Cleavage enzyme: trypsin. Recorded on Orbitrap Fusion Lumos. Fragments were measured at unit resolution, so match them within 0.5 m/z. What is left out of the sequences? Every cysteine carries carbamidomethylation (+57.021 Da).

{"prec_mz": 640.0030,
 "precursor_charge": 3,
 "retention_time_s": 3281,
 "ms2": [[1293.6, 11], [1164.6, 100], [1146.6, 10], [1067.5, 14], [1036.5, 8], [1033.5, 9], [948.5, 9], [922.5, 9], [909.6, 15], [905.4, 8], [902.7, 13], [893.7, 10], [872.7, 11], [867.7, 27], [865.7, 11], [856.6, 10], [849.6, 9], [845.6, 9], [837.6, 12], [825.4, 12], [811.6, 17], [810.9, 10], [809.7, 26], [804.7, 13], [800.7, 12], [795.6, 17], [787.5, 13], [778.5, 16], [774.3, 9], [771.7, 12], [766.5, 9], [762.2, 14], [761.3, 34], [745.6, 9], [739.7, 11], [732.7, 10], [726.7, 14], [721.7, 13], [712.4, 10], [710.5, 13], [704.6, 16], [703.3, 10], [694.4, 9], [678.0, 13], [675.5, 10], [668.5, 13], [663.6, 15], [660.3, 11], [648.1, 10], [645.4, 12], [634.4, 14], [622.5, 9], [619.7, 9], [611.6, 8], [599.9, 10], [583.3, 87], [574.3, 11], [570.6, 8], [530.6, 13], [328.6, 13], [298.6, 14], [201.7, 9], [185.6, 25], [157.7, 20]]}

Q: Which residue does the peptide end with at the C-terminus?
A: The residue is lysine (K).

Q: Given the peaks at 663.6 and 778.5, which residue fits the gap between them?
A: Observed 114.9, residue mass 115.0, matched to aspartate (D).

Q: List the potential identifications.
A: AILVDLEPGTMDSVRSSK, probability 99%

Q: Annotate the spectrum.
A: 1164.6 [y11], 583.3 [y11++], 761.3 [y14++], 867.7 [y16++], 778.5 [y7], 909.6 [y8], 663.6 [y6], 634.4 [parent-H2O+++], 1067.5 [y10], 721.7 [b14++], 645.4 [y6-H2O], 1293.6 [y12]

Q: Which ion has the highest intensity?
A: mz=1164.6; ion=y11; description=the last 11 residues (PGTMDSVRSSK), charge 1+

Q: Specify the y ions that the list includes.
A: y6, y7, y8, y10, y11, y12, y14 and y16.

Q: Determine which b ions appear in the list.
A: b14.

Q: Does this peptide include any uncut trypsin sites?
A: n = 1; after R15.